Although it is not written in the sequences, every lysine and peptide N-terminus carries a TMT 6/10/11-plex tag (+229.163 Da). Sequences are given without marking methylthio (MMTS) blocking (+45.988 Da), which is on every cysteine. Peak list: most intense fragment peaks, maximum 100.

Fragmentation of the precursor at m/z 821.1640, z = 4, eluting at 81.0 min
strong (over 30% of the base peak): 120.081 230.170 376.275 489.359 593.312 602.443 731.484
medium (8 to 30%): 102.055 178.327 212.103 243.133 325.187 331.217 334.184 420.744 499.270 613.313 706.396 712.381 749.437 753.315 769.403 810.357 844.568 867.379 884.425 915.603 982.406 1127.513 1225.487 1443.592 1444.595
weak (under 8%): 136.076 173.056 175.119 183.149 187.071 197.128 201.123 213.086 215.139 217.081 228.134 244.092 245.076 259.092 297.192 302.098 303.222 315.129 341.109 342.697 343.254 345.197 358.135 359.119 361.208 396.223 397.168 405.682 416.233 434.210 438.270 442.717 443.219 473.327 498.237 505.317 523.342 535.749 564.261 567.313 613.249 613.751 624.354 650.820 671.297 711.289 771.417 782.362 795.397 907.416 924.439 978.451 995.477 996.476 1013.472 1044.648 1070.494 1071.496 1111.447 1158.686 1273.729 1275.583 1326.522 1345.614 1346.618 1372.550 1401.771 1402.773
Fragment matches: 376.28 = y1, 489.36 = y2, 602.44 = y3, 731.48 = y4, 844.57 = y5, 915.60 = y6, 1044.65 = y7, 1158.69 = y8, 1401.77 = y10, 345.20 = b1, 416.23 = b2, 711.29 = b4, 810.36 = b5, 867.38 = b6, 982.41 = b7, 1111.45 = b8, 1225.49 = b10, 1372.55 = b11, 1443.59 = b12, 499.27 = b3-H3PO4, 613.31 = b4-H3PO4, 712.38 = b5-H3PO4, 769.40 = b6-H3PO4, 884.43 = b7-H3PO4, 1013.47 = b8-H3PO4, 1070.49 = b9-H3PO4, 1127.51 = b10-H3PO4, 1345.61 = b12-H3PO4, 782.36 = a5, 173.06 = internal GD, 187.07 = internal EG, 212.10 = internal PN, 215.14 = internal LE-CO, 217.08 = internal DE-CO, 228.13 = internal NI, 243.13 = internal LE, 244.09 = internal EN, 245.08 = internal DE, 302.10 = internal GDE, 315.13 = internal NEA, 325.19 = internal PNI, 358.14 = internal ENN, 359.12 = internal GDEG, 396.22 = internal APNI, 438.27 = internal PNIL, 567.31 = internal PNILE, 102.06 = imm. E, 120.08 = imm. F, 230.17 = whole tag, 1346.62 = b12-H3PO4 13C, 1402.77 = y10 13C, 1444.60 = b12 13C
Proposed peptide: DAT[+79.9663]NVGDEGGFAPNILENNEALELLK, probability 0.99
Modifications: phosphorylation on T3; Calculated mass: 3280.6270 Da; Precursor mass error: -0.0 ppm; Share of listed intensity explained: 72%; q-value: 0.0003; Protein match: Beta-enolase (Eno3, P21550); Position in protein: 203-228; Precursor neutral mass: 3280.627 Da; Order not shown by the fragments: T3-N4, P13-L16, E17-N18

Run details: Organism(s): Mus musculus. Recorded for this sample: strain: C57BL/6J; material: quadriceps muscle; extract: TiO2 phosphopeptide enrichment (acetyl-lysine flow-through); sex: female; mixed groups: young, aged, aged + Corylin, pooled reference. Digestion enzyme: trypsin. The experiment used Orbitrap Fusion Lumos as its mass spectrometer.